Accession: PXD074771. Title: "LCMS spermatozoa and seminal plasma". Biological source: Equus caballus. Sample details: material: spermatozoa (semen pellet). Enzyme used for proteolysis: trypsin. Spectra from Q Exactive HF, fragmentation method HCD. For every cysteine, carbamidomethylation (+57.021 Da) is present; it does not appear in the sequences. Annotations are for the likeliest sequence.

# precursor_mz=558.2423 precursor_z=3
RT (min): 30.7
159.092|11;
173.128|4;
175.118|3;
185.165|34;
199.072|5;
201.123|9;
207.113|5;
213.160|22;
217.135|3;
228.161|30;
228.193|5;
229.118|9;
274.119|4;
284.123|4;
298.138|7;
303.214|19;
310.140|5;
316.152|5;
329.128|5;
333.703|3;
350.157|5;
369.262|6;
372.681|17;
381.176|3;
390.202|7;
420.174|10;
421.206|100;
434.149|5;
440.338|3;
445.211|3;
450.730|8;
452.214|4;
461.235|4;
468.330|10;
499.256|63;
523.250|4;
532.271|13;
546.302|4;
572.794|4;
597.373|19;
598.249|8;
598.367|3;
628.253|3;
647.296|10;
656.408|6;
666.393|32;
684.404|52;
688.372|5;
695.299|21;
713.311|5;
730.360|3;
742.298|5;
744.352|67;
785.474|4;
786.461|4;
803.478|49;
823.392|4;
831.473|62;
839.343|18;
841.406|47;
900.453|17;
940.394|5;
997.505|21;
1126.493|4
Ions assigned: 350.157 y3 +HHG | 628.253 y5 +YD | 742.298 y6 +N | 839.343 y7 +P | 420.174 y7^2 | 940.394 y8 +T | 1126.493 y10 +SV | 201.123 b2 +IS | 173.128 a2 | 159.092 imm(W)
Proposed sequence: ISWCSVTPNYDHHG
Chance of being right: 0.85
Modified residues: only the fixed ones | Error: -2.9 ppm | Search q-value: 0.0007 | Neutral mass: 1671.705 Da | Order not fixed by the main ion series: I1-S2, W3-C4, S5-V6, Y10-D11, H12-G14